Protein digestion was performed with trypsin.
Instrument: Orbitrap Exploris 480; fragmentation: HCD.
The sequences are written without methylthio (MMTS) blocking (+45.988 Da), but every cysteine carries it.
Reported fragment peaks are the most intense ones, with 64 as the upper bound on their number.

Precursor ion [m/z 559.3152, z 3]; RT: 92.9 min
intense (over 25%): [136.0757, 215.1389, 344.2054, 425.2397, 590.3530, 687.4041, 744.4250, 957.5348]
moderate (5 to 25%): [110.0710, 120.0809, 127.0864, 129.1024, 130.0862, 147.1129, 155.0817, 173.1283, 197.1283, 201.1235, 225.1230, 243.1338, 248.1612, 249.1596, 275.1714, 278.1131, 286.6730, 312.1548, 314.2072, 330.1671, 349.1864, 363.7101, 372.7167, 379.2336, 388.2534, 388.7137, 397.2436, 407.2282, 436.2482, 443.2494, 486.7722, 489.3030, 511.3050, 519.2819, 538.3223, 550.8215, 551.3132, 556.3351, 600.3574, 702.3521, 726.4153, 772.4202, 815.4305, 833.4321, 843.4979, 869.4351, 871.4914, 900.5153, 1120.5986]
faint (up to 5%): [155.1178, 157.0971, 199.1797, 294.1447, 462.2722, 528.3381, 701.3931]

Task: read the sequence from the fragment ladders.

A precursor at m/z 559.3152 with charge 3+ means a neutral mass of 1674.924 Da.

y ladder from the C-terminus, baseline water + proton = 19.018:
y1 147.1129: +128.0951 = K
y? 275.1714: +128.0585 = a mass that would fit Q, or A + G
y? 388.2534: +113.0820 = L/I
y? 489.3030: +101.0496 = T
y? 590.3530: +101.0500 = T
y? 687.4041: +97.0511 = P
y? 744.4250: +57.0209 = G
y? 843.4979: +99.0729 = V
y? 900.5153: +57.0174 = G
y? 957.5348: +57.0195 = G
y? 1120.5986: +163.0638 = Y
Step from the final y ion to the whole peptide (MH+): 555.33 = a gap, left open

Stepping through the b ions from the N-terminus, beginning from a proton (1.007):
b2 243.1338: +242.1265 = a mass that would fit E + L/I, or K + N
b3 330.1671: +87.0333 = S
b4 443.2494: +113.0823 = L/I
b5 556.3351: +113.0857 = L/I

Combined: {242.1265}SLLYGGVGPTTL{128.0585}K. These steps give only the mass of each gap. Mass does not tell L from I, so L stands for either.

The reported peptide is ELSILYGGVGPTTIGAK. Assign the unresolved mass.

Gap 242.1265 -> EL (242.127)
Gap 128.0585 -> GA (128.059)
Its calculated mass is 1674.919 Da, and the precursor gives 1674.924.

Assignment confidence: firm
Peak identities: 127.0864 internal GP-CO | 129.1024 y1-H2O | 130.0862 y1-NH3 | 136.0757 imm Y | 147.1129 y1 | 155.0817 internal GP | 157.0971 internal GV | 201.1235 y2-NH3 | 215.1389 a2 | 225.1230 b2-H2O | 243.1338 b2 | 275.1714 y3 | 278.1131 internal YGG | 286.6730 y6-H2O(2+) | 312.1548 b3-H2O | 314.2072 internal LSI | 330.1671 b3 | 344.2054 y7(2+) | 363.7101 y8-H2O(2+) | 372.7167 y8(2+) | 388.2534 y4 | 425.2397 b4-H2O | 443.2494 b4 | 489.3030 y5 | 528.3381 a5 | 538.3223 b5-H2O | 556.3351 b5 | 590.3530 y6 | 687.4041 y7 | 701.3931 b6-H2O | 726.4153 y8-H2O | 744.4250 y8 | 815.4305 b8-H2O | 843.4979 y9 | 900.5153 y10 | 957.5348 y11 | 1120.5986 y12